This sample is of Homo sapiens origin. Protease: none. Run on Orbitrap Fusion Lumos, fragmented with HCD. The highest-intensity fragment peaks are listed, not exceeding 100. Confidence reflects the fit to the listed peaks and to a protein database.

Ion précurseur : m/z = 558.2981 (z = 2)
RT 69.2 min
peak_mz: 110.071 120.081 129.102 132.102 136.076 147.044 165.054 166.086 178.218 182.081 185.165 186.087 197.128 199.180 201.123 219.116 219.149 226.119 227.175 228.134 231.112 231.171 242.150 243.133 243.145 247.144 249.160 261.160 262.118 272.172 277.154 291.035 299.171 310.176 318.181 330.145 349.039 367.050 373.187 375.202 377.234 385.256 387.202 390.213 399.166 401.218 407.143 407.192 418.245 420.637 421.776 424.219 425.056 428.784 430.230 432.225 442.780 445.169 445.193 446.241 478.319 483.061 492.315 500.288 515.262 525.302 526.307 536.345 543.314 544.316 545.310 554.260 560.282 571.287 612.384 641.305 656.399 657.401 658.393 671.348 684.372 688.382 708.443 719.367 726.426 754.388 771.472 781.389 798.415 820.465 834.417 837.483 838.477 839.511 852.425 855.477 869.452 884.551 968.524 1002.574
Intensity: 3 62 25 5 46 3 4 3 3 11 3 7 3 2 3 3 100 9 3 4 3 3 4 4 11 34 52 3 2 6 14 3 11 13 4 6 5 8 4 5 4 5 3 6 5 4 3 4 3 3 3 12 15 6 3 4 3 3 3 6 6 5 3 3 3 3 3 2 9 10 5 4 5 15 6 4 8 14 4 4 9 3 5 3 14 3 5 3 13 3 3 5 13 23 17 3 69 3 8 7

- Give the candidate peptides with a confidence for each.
  FVANLFNKY (high, 99%)

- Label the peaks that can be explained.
  m/z 182.081: y1+
m/z 310.176: y2+
m/z 424.219: y3+
m/z 571.287: y4+
m/z 684.372: y5+
m/z 798.415: y6+
m/z 869.452: y7+
m/z 968.524: y8+
m/z 247.144: b2+
m/z 318.181: b3+
m/z 432.225: b4+
m/z 545.310: b5+
m/z 407.192: y3-NH3+
m/z 554.260: y4-NH3+
m/z 781.389: y6-NH3+
m/z 852.425: y7-NH3+
m/z 219.149: a2+
m/z 186.087: internal AN
m/z 228.134: internal NL
m/z 243.145: internal NK
m/z 261.160: internal LF
m/z 262.118: internal FN
m/z 299.171: internal ANL
m/z 375.202: internal NLF
m/z 390.213: internal FNK
m/z 446.241: internal ANLF
m/z 120.081: imm. F
m/z 136.076: imm. Y

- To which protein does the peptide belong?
  Plastin-3 (PLS3, P13797), residues 369 to 377.

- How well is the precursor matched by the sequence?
  The theoretical value, m/z 558.2978, yields a relative error of +0.5 ppm.

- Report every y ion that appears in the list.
  y1, y2, y3, y4, y5, y6, y7 and y8.